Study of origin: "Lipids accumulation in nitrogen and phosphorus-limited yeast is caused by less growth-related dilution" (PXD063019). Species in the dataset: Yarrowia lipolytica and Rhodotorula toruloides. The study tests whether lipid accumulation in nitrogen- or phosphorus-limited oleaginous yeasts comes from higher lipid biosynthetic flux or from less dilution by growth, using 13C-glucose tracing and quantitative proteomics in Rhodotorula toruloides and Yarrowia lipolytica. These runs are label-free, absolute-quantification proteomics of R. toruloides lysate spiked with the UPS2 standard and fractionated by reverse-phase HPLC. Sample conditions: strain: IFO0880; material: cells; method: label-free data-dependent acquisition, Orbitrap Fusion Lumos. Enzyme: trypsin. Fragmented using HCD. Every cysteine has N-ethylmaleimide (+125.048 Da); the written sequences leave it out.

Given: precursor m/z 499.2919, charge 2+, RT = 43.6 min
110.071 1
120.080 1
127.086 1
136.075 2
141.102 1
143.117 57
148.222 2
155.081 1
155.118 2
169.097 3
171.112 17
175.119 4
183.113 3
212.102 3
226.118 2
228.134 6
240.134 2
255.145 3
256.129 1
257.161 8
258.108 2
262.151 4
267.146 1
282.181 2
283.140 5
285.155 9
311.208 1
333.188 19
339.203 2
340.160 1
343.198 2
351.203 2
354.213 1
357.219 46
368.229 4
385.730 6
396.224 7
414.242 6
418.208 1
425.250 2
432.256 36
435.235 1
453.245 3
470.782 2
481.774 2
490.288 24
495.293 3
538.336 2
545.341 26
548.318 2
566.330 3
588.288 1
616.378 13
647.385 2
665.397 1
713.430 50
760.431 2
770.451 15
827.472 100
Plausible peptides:
- GLGGPALVASR, confident
Theoretical neutral mass: 996.5716 Da
Matched intensity: 91%
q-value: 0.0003
Ions assigned: 175.119 (y1+), 262.151 (y2+), 333.188 (y3+), 432.256 (y4+), 545.341 (y5+), 616.378 (y6+), 713.430 (y7+), 357.219 (y7++), 770.451 (y8+), 385.730 (y8++), 827.472 (y9+), 414.242 (y9++), 470.782 (y10++), 171.112 (b2+), 228.134 (b3+), 285.155 (b4+), 453.245 (b6+), 566.330 (b7+), 665.397 (b8+), 267.146 (b4-H2O+), 435.235 (b6-H2O+), 548.318 (b7-H2O+), 647.385 (b8-H2O+), 143.117 (a2+), 257.161 (a4+), 425.250 (a6+), 538.336 (a7+), 490.288 (p-H2O++), 127.086 (int. GP-CO), 141.102 (int. PA-CO), 155.081 (int. GP), 169.097 (int. PA), 212.102 (int. GGP), 226.118 (int. GPA), 282.181 (int. PAL), 283.140 (int. GGPA), 339.203 (int. GPAL)